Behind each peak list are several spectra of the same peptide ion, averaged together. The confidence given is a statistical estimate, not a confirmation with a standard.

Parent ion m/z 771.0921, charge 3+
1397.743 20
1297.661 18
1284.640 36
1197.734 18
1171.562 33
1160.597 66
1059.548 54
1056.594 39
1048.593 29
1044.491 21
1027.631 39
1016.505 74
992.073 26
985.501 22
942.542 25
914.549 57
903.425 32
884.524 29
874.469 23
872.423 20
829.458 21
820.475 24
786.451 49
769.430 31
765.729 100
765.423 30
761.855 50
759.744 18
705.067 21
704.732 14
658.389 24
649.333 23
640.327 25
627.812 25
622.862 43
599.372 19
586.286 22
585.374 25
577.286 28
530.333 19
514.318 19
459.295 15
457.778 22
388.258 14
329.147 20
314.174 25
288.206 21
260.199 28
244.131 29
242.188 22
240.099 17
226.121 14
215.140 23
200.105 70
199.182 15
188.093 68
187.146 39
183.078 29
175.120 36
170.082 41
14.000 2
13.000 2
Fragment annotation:
m/z 260.199: y2 +LK
m/z 388.258: y3 +Q
m/z 459.295: y4 +A
m/z 530.333: y5 +A
m/z 658.389: y6 +Q
m/z 786.451: y7 +Q
m/z 914.549: y8 +K
m/z 457.778: y8++
m/z 1027.631: y9 +I
m/z 514.318: y9++
m/z 1197.734: y11 +GI
m/z 599.372: y11++
m/z 820.475: y15++
m/z 884.524: y16++ +K
m/z 992.073: y18++ +SQ
m/z 1056.594: y19++ +E
m/z 704.732: y19+++
m/z 200.105: b2 +AQ
m/z 329.147: b3 +E
m/z 872.423: b8
m/z 985.501: b9 +L
m/z 1171.562: b11 +EG
m/z 586.286: b11++
m/z 1284.640: b12 +I
m/z 1397.743: b13 +I
m/z 242.188: y2-H2O
m/z 769.430: y7-NH3
m/z 183.078: b2-NH3
m/z 577.286: b11-H2O++
m/z 765.423: prec-NH3+++
m/z 314.174: int. AEL
m/z 705.067: y19+++ iso1
Candidate sequences:
- AQESQKAELEGIIKQQAAQLK (99%)
Mods: none | Molecular formula: C99H171N29O34 | Matched intensity: 48% | Bonds covered: 16 of 20 | Organism: Escherichia coli | Order not fixed by the main ion series: A1-Q2, S4-Q5, A7-E8, L20-K21

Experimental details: The sample was obtained from Escherichia coli. The method of fragmentation was HCD.